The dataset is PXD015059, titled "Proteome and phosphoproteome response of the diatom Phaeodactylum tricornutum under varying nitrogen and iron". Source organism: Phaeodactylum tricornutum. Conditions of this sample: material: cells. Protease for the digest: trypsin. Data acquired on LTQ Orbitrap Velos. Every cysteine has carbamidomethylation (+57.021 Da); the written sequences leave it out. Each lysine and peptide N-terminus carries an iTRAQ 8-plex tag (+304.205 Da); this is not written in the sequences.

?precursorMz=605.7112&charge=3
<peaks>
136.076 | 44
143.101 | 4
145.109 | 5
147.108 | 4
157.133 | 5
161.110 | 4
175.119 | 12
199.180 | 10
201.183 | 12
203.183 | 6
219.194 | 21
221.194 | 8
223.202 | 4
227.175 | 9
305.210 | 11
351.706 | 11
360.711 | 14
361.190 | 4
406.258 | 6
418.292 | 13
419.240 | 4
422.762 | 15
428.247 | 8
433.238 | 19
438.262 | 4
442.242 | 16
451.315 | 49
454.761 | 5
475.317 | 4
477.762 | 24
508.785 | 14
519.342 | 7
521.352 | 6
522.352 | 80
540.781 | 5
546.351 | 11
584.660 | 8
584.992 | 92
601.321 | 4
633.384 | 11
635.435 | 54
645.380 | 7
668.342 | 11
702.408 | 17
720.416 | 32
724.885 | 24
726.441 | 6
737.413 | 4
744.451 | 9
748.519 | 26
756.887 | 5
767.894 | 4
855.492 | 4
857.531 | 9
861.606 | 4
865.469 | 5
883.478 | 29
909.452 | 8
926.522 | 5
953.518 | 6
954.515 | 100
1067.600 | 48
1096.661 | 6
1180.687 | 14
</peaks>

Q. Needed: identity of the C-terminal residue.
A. Residue: lysine (K).

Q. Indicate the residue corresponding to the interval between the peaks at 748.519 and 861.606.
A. The gap is 113.087, which matches leucine or isoleucine (L/I), residue mass 113.084.

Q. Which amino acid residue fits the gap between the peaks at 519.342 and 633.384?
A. The step is 114.042; asparagine (N) has residue mass 114.043 and matches it.

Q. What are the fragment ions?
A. 451.315: y1 +K, 522.352: y2 +A, 635.435: y3 +L, 748.519: y4 +L, 861.606: y5 +I, 406.258: b1 +T, 519.342: b2 +I, 633.384: b3 +N, 720.416: b4 +S, 883.478: b5 +Y, 954.515: b6 +A, 1067.600: b7 +I, 1180.687: b8 +L, 702.408: b4-H2O, 865.469: b5-H2O, 926.522: a6, 199.180: internal-IL-CO, 227.175: internal-IL, 136.076: immonium Y, 305.210: tag ion

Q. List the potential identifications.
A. TINSYAILLAK (confident, 99%)

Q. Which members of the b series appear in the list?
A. b1, b2, b3, b4, b5, b6, b7 and b8.

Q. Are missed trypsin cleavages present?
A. The peptide contains none.

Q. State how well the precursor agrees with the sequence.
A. Calc. m/z 605.7115, error -0.5 ppm.